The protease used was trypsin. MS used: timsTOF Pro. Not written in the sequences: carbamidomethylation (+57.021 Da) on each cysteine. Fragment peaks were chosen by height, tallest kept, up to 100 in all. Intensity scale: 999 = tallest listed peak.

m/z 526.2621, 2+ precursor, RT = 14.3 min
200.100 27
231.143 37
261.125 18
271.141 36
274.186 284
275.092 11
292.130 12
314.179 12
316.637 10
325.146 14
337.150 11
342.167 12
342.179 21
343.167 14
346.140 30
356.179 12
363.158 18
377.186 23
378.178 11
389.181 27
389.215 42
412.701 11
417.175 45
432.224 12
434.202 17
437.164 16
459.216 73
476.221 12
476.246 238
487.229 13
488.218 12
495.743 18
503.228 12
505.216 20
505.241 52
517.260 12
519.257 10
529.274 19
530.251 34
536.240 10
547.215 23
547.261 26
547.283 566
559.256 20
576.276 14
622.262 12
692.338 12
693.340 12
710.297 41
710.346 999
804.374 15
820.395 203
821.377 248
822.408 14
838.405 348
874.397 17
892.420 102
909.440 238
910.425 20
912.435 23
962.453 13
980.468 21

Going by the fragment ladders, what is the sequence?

The neutral mass is 1050.510 Da for the 2+ precursor at m/z 526.2621.

Take water plus a proton (19.018) as the start and read the y series from the C-terminus:
y2 274.186: +255.168 = perhaps R + V (order unknown)
y3 389.215: +115.029 = D
y4 476.246: +87.031 = S
y5 547.283: +71.037 = A
y6 710.346: +163.063 = Y
y7 838.405: +128.059 = Q
y8 909.440: +71.035 = A
y9 980.468: +71.028 = A
MH+ - last y ion: 71.05 = A

Start at 1.007 (a proton) and follow the b series from the N-terminus:
b ion 342.179: +341.172 = residues not identified by this step
b ion 505.241: +163.062 = Y
b ion 576.276: +71.035 = A

From these steps alone: AAAQYASD[255.168].

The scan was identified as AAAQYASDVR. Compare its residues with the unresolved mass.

255.168 Da is VR, whose residues add up to 255.170.
Whole peptide: calculated 1050.509 Da, measured 1050.510.

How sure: 0.99
Matched peaks:
* 710.35 = y(6)
* 547.28 = y(5)
* 838.41 = y(7)
* 274.19 = y(2)
* 821.38 = y(7)-NH3
* 476.25 = y(4)
* 909.44 = y(8)
* 820.40 = y(7)-H2O
* 892.42 = y(8)-NH3
* 459.22 = y(4)-NH3
* 505.24 = b(5)
* 389.22 = y(3)
* 271.14 = internal-AAQ
* 530.25 = y(5)-NH3
* 980.47 = y(9)
* 342.18 = b(4)
* 559.26 = b(6)-NH3
* 529.27 = y(5)-H2O
* 434.20 = internal-AAQY
* 437.16 = internal-YASD
* 325.15 = b(4)-NH3
* 576.28 = b(6)
* 487.23 = b(5)-H2O
* 488.22 = b(5)-NH3
* 292.13 = internal-QY
* 692.34 = y(6)-H2O
* 517.26 = parent-H2O^2